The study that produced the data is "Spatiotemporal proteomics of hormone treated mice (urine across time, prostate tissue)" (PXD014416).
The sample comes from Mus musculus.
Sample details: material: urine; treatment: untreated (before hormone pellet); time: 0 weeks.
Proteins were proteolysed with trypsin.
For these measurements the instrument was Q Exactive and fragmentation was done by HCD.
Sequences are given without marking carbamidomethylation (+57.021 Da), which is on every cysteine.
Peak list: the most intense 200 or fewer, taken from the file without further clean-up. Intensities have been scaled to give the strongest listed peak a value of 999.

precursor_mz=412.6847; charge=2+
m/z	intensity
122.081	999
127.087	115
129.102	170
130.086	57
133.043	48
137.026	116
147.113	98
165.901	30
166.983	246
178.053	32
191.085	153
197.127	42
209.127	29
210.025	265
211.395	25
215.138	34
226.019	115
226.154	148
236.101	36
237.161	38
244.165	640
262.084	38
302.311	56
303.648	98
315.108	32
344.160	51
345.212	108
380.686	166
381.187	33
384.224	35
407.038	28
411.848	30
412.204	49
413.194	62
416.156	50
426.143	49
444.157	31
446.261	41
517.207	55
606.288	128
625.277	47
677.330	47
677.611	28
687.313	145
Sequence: M[+15.9949]ACTTPK (confidence 0.99)
Modified residues: oxidation on M1
Calculated mass: 823.3568 Da
Backbone bonds with an ion: 6 of 6
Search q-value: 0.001
Organism: Mus musculus
Stretches of unproven order: none
Peak annotations:
129.10 y1-H2O
130.09 y1-NH3
133.04 immonium C(cam)
147.11 y1
191.09 a2
226.15 y2-H2O
244.17 y2
303.65 y5²⁺
345.21 y3
380.69 precursor-CH4SO²⁺
381.19 precursor-CH4SO²⁺ 13C
416.16 b4-CH4SO
446.26 y4
517.21 b5-CH4SO
606.29 y5
677.33 y6